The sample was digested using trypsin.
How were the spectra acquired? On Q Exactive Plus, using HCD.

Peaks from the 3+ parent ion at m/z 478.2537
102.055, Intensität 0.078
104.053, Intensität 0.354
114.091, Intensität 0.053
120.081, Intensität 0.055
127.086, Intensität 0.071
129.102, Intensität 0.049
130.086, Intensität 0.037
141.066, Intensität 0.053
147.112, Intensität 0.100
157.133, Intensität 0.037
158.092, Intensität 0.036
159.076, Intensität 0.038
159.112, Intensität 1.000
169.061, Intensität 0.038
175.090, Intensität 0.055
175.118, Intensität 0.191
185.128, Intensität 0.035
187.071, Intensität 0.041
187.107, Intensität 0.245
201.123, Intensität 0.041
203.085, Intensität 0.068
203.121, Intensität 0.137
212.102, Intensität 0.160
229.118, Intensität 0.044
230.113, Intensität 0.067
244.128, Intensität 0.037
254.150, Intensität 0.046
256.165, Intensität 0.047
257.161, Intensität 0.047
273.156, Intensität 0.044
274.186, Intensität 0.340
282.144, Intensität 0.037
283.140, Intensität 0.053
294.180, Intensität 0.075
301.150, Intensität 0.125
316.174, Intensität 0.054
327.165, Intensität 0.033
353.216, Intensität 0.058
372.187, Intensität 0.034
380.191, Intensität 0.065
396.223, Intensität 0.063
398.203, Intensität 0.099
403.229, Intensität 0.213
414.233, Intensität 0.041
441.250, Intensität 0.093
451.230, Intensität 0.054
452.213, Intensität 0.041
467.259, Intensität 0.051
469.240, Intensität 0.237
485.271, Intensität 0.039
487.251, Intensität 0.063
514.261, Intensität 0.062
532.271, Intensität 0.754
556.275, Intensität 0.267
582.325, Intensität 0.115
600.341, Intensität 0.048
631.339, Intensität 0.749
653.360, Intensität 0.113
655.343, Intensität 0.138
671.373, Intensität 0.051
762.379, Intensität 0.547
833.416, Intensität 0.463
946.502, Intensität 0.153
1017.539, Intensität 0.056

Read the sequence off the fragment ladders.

The precursor is at m/z 478.2537, its charge is 3+, and its neutral mass is 1431.739 Da.

The y ions, taken from the C-terminus, build up from water plus a proton (19.018):
y1 175.118: +156.100 = R
y2 274.186: +99.068 = V
y3 403.229: +129.043 = E
y4 532.271: +129.042 = E
y5 631.339: +99.068 = V
y6 762.379: +131.040 = M
y7 833.416: +71.037 = A
y8 946.502: +113.086 = L/I
y9 1017.539: +71.037 = A
Subtract the last y ion from the whole peptide (MH+): 415.21 = an unresolved gap

b ladder, read from the N-terminal end, beginning with a proton (1.007):
b2 187.107: +186.100 = a gap that could be S + V
b3 244.128: +57.021 = G
b ion 487.251: +243.123 = a gap that could be D + K, or R + S
b ion 671.373: +184.122 = a gap that could be A + L/I

Given the precursor mass, the b ion at 244.128 and the y ion at 1017.539 break bonds that are 172.09 apart: a gap that could be A + T

Partial sequence: [gap 186.100]G[gap 172.09]ALAMVEEVR. L = Leu or Ile.

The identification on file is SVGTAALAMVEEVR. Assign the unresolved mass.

186.100 = SV (calculated 186.100)
172.09 = TA (calculated 172.085)
The peptide's calculated mass is 1431.739 Da.

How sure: 99%
Peak assignments:
y1	175.118
y2	274.186
y3	403.229
y4	532.271
y5	631.339
y5++	316.174
y6	762.379
y7	833.416
y8	946.502
y9	1017.539
b2	187.107
b3	244.128
b6	487.251
b8	671.373
y1-NH3	158.092
y2-NH3	257.161
y4-H2O	514.261
b4-H2O	327.165
b5-H2O	398.203
b6-H2O	469.240
b7-H2O	582.325
b8-H2O	653.360
a2	159.112
internal GT-H2O	141.066
internal AL-CO	157.133
internal GT	159.076
internal AM-CO	175.090
internal AL	185.128
internal VE-CO	201.123
internal AM	203.085
internal GTA-H2O	212.102
internal VE	229.118
internal GTA	230.113
internal AAL	256.165
internal GTAA	301.150
imm(E)	102.055
imm(M)	104.053